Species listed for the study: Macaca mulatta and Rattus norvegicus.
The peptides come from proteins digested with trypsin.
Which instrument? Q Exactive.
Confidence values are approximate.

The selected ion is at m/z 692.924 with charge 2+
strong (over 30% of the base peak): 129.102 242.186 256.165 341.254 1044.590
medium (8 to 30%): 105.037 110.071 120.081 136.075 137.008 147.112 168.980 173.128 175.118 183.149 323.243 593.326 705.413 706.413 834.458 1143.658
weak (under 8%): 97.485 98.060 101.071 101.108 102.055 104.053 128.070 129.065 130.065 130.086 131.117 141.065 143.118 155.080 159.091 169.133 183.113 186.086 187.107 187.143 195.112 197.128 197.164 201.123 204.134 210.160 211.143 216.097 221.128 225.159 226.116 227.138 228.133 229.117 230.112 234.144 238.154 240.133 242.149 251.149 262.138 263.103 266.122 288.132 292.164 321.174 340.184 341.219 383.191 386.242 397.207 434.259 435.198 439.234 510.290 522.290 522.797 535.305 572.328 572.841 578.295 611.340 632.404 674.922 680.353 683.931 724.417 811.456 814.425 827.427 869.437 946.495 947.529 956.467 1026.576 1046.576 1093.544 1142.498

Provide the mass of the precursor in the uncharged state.
The calculation (m/z − 1.00728) × 2 returns 1383.833 Da.

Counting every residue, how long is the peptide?
Length: 13 residues.

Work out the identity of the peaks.
101.11 (imm. K), 102.06 (imm. E), 129.10 (y1-H2O), 130.09 (y1-NH3), 147.11 (y1), 169.13 (internal-VP-CO), 173.13 (internal-IS-CO), 183.11 (internal-IS-H2O), 183.15 (internal-PL-CO), 197.13 (internal-VP), 201.12 (internal-IS), 211.14 (internal-PL), 225.16 (b2-NH3), 234.14 (y2), 242.19 (b2), 321.17 (y3), 323.24 (b3-H2O), 340.18 (internal-PLE), 341.25 (b3), 397.21 (internal-PLEG), 434.26 (y4), 510.29 (internal-PLEGL), 522.80 (y10²⁺), 535.31 (y5), 572.33 (y11²⁺), 611.34 (internal-PLEGLT), 705.41 (y7), 834.46 (y8), 947.53 (y9), 1026.58 (y10-H2O), 1044.59 (y10), 1143.66 (y11)

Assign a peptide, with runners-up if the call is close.
LKVPLEGLTISSK
Posterior probability: 99%

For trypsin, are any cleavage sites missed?
Yes, 1: after K2.

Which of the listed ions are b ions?
b2 and b3.